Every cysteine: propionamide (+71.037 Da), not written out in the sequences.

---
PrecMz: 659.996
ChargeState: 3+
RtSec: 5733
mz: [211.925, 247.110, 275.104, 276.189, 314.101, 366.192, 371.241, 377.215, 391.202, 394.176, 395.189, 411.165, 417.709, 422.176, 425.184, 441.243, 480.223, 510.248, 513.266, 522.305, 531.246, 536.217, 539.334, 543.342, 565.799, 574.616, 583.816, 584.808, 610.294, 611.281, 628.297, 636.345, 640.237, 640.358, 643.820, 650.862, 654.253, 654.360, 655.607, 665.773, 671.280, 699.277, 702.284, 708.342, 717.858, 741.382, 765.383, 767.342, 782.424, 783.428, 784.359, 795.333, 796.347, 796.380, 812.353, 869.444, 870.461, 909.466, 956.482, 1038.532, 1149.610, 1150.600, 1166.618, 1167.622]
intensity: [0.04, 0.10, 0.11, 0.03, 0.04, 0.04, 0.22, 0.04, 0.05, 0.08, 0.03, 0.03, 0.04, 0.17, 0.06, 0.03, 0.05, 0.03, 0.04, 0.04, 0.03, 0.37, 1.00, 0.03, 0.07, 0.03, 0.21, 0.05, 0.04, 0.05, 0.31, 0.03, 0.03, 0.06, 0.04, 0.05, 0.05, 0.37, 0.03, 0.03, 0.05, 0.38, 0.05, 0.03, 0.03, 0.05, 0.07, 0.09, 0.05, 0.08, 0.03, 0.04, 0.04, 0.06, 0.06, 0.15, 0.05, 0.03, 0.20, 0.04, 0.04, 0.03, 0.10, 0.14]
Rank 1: [+42.0106]-M[+15.9949]HDSGLLNITKVSFSDR, 60% or something unlisted, 40%
Neutral mass: 1976.966 Da
Fragment ions: 583.816 (y10²⁺); 611.281 (y5); 640.358 (y11²⁺); 671.280 (a6); 699.277 (b6); 812.353 (b7); 1149.610 (y10-NH3); 1166.618 (y10)

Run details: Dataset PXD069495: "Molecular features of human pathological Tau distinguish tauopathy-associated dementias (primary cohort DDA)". The biological material was derived from Homo sapiens. Conditions of this sample: material: cerebral cortex; clinical group: Alzheimer disease; extract: sarkosyl-insoluble fraction. Cleavage enzyme: trypsin. Spectra from timsTOF Pro.